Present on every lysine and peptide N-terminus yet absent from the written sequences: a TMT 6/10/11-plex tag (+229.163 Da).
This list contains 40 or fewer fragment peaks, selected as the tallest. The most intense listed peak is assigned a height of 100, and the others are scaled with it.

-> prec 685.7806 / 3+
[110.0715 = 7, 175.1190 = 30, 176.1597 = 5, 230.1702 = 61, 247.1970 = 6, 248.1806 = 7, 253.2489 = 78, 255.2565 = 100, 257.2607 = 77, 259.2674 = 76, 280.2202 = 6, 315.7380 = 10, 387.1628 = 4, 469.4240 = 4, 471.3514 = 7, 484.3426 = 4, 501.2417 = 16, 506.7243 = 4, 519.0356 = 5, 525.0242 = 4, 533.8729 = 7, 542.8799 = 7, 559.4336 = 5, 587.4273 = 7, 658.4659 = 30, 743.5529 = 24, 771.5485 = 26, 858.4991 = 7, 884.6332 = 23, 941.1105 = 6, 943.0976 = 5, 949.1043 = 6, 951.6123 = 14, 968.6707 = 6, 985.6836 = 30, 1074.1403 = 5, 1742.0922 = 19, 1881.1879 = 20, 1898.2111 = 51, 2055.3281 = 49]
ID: KAILTVLKPNDR
Match confidence: 99%
Cleavages seen: 9 of 11
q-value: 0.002
Measured neutral mass: 2054.320 Da
Cleavage: one end was not made by the enzyme
Order taken from the database: P9-D11
Annotated peaks:
| m/z | ion |
|---|---|
| 175.1190 | y1 |
| 230.1702 | tag ion |
| 387.1628 | y3-NH3 |
| 484.3426 | b5-H2O++ |
| 501.2417 | y4 |
| 533.8729 | b6-H2O++ |
| 542.8799 | b6++ |
| 559.4336 | a1 |
| 587.4273 | b1 |
| 658.4659 | b2 |
| 743.5529 | a3 |
| 771.5485 | b3 |
| 858.4991 | y5 |
| 884.6332 | b4 |
| 941.1105 | b11++ |
| 985.6836 | b5 |
| 2055.3281 | parent |

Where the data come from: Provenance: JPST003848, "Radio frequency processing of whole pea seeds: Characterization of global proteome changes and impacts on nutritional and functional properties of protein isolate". Source species: Lathyrus oleraceus subsp. oleraceus. Sample conditions: material: seed protein isolate. The digesting enzyme was trypsin. The mass spectrometer used for acquisition was Q Exactive.